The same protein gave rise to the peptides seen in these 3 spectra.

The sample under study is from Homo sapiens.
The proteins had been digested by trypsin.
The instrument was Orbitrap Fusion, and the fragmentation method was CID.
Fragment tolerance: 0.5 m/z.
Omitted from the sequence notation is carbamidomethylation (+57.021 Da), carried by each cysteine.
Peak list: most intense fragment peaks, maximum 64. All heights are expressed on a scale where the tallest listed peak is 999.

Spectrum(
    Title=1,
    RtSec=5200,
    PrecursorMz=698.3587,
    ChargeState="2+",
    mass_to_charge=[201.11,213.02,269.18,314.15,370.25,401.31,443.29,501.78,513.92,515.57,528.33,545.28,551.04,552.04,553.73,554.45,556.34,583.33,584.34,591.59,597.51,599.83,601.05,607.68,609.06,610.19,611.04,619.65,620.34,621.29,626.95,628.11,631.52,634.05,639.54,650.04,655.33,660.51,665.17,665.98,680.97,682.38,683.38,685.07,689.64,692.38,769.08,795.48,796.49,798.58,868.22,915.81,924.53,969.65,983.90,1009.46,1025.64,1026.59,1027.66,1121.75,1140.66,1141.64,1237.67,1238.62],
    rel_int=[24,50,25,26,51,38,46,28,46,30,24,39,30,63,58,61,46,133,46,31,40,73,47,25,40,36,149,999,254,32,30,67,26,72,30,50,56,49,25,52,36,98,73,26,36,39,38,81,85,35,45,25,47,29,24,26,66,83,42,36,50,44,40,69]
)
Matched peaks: 269.18 -> y2, 370.25 -> y3, 583.33 -> y5, 682.38 -> y6, 795.48 -> y7, 924.53 -> y8, 1025.64 -> y9, 1140.66 -> y10, 1237.67 -> y11, 619.65 -> y11(2+), 1026.59 -> b10, 1009.46 -> b10-17, 584.34 -> y5 isotope, 1027.66 -> b10 isotope, 1141.64 -> y10 isotope
Potential peptides:
  SAPDTELVNVTHL (prob. 99%)

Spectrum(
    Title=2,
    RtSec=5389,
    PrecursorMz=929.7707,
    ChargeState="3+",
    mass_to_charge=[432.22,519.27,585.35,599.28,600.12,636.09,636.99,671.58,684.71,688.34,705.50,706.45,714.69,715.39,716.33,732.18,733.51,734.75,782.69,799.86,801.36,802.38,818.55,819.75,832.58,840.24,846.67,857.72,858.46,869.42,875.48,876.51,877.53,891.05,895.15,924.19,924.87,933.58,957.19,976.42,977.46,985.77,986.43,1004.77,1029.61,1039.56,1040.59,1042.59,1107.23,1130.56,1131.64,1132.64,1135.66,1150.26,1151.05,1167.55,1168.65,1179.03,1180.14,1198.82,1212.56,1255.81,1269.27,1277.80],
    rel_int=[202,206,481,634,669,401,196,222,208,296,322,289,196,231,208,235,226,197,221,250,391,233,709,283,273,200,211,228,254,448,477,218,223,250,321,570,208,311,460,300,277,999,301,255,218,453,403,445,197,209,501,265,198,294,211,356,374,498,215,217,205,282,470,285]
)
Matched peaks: 432.22 -> y4, 869.42 -> y8, 1039.56 -> y10, 1167.55 -> y12, 957.19 -> y21(2+), 985.77 -> y22(2+), 519.27 -> b4, 705.50 -> b6, 818.55 -> b7, 875.48 -> b8, 1029.61 -> b10, 1130.56 -> b11, 1150.26 -> b24(2+), 1179.03 -> b25(2+), 1277.80 -> b27(2+), 688.34 -> b6-17, 858.46 -> b8-17, 671.58 -> y14(2+) or b14-18(2+), 924.19 -> precursor-18(3+), 819.75 -> b7 isotope, 876.51 -> b8 isotope
Potential peptides:
  LQNYGELGPGTTGASSSGAGLHWGGPTQS (prob. 99%)

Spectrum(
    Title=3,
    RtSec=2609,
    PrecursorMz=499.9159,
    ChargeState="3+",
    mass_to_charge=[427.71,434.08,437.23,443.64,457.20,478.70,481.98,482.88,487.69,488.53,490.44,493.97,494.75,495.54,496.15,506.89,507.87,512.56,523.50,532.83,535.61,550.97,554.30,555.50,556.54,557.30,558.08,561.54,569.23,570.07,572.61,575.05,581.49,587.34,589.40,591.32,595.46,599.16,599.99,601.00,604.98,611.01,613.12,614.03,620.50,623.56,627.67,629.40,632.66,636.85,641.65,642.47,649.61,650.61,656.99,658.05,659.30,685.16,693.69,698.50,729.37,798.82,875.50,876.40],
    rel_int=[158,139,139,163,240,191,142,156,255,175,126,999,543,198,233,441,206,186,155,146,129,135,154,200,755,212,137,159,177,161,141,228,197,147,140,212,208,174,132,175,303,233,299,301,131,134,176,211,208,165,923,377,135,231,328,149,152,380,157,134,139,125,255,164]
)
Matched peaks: 875.50 -> y7, 506.89 -> y8(2+), 556.54 -> y9(2+), 641.65 -> y11(2+), 685.16 -> y12(2+), 876.40 -> y7 isotope
Potential peptides:
  ESGLVHFSEDHIK (prob. 95%)

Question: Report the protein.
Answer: Cyclin-dependent kinase 12 (CDK12, Q9NYV4).

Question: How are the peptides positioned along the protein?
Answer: SAPDTELVNVTHL (456-468), ESGLVHFSEDHIK (825-837), LQNYGELGPGTTGASSSGAGLHWGGPTQS (1437-1465).

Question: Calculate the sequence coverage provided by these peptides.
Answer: Together they cover 55 out of 1490 residues (4%).